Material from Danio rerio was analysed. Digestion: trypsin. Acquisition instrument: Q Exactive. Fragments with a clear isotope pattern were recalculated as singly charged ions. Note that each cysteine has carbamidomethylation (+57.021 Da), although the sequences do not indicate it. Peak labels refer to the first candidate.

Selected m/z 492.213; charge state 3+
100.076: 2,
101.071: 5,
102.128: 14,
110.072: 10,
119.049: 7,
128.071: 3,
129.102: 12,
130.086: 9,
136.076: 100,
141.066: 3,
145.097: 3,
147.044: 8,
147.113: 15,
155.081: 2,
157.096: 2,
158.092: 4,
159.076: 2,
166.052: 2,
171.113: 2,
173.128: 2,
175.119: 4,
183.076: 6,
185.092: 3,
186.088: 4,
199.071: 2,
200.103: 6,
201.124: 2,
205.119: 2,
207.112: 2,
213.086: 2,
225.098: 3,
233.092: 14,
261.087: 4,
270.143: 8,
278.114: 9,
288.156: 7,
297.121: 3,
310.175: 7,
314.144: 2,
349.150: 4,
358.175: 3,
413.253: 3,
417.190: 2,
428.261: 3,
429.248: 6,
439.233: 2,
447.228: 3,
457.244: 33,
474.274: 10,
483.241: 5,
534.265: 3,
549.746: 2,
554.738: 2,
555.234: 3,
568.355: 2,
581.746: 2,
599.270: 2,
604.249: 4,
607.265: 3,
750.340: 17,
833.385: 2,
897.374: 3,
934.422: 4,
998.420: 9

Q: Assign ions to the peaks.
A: Imm-Q = 101.071, Imm-H = 110.072, y1-18 = 129.102, y1-17 = 130.086, Imm-Y = 136.076, y1 = 147.113, int. NA-28 = 158.092, int. NA = 186.088, int. AQ = 200.103, int. SH = 225.098, b2-17 = 261.087, b2 = 278.114, y2 = 310.175, int. NAQ = 314.144, b3 = 349.150, y3 = 447.228, y4 = 534.265, y9-18^2+ = 554.738, y9-17^2+ = 555.234, y10^2+ = 599.270, y6 = 750.340, y7 = 897.374, y8-64 = 934.422, y8 = 998.420

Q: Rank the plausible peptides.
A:
#1 YNAQTM(ox)SESHYK (prob. 99%)